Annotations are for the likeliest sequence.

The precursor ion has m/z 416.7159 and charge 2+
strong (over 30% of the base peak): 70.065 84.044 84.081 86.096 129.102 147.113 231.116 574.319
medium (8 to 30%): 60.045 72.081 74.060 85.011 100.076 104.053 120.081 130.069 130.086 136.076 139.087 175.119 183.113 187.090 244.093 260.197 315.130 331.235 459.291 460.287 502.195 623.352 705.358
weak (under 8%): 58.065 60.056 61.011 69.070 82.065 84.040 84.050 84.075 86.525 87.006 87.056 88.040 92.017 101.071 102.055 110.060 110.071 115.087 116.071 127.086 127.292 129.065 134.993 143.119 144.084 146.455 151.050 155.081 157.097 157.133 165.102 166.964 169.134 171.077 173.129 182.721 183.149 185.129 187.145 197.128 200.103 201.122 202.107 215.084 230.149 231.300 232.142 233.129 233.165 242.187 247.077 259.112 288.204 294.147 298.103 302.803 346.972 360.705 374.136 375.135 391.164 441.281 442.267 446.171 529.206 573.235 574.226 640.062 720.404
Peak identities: 147.11 is y1, 260.20 is y2, 331.24 is y3, 459.29 is y4, 230.15 is y4^2, 574.32 is y5, 705.36 is y6, 259.11 is b2, 374.14 is b3, 502.20 is b4, 573.24 is b5, 129.10 is y1-18, 130.09 is y1-17, 242.19 is y2-18, 441.28 is y4-18, 442.27 is y4-17, 100.08 is a1, 231.12 is a2, 315.13 is int(DQA), 375.14 is int(MDQ), 446.17 is int(MDQA), 74.06 is imm(T), 84.04 is imm(Q-17), 84.08 is imm(K-17), 86.10 is imm(L/I), 88.04 is imm(D), 101.07 is imm(Q), 104.05 is imm(M)
Candidate sequences:
#1 [+26.0157]-TMDQALK, 90%
Modifications: an acetaldehyde adduct on the N-terminus
Monoisotopic mass: 831.4160 Da
Error: +1.4 ppm
Precursor neutral mass: 831.417 Da

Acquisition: Species sampled: Homo sapiens. Experimental condition: material: left anterior descending coronary artery, proximal segment. The peptides result from digestion with trypsin. Instrument: Q Exactive HF, HCD.